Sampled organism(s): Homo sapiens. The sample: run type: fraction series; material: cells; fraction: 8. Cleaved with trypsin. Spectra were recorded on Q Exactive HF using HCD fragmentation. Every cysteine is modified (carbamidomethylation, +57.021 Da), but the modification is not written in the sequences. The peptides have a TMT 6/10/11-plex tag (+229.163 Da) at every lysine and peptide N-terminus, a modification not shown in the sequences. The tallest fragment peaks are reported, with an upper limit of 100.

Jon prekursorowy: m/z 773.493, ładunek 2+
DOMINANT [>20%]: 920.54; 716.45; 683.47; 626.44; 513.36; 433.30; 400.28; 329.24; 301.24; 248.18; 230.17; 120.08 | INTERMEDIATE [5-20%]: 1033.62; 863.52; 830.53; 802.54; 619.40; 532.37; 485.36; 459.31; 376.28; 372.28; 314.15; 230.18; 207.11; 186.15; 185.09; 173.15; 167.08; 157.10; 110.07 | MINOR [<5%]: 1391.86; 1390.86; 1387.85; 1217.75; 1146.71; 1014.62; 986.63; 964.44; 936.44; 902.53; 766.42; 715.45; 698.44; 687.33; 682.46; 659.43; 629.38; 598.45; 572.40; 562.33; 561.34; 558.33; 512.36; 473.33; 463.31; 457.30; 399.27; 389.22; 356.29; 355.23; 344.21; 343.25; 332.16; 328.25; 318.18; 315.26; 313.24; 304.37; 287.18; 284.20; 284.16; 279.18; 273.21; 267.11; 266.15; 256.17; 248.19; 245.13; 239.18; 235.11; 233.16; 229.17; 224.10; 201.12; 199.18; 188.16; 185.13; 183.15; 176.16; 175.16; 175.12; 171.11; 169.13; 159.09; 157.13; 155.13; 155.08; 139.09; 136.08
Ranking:
1. VALIGFPSVGK, probability 0.99
Elemental formula: C68[13C]8H126N14[15N]2O17
Theoretical neutral mass: 1544.9696 Da
Bonds covered: 10 of 10
Protein match: Developmentally-regulated GTP-binding protein 2 (DRG2, P55039)
Organism: Homo sapiens
Observed mass: 1544.971 Da
Order not fixed by the main ion series: none
Assignments:
- imm. F, 120.08
- internal VG, 157.10
- internal AL-CO, 157.13
- internal PS-H2O, 167.08
- internal IG, 171.11
- internal PS, 185.09
- internal AL, 185.13
- cleaved tag, 230.17
- internal FP, 245.13
- internal PSV-H2O, 266.15
- internal PSV, 284.16
- internal LIG, 284.20
- a1, 301.24
- internal FPS-H2O, 314.15
- internal IGF, 318.18
- b1, 329.24
- internal FPS, 332.16
- internal ALIG, 355.23
- a2, 372.28
- y1, 376.28
- b2, 400.28
- y2, 433.30
- a3, 485.36
- b3, 513.36
- y3, 532.37
- a4, 598.45
- y4, 619.40
- b4, 626.44
- b5, 683.47
- y5-H2O, 698.44
- y5, 716.45
- a6, 802.54
- b6, 830.53
- y6, 863.52
- y7-H2O, 902.53
- y7, 920.54
- a8, 986.63
- b8, 1014.62
- y8, 1033.62
- y9, 1146.71
- y10, 1217.75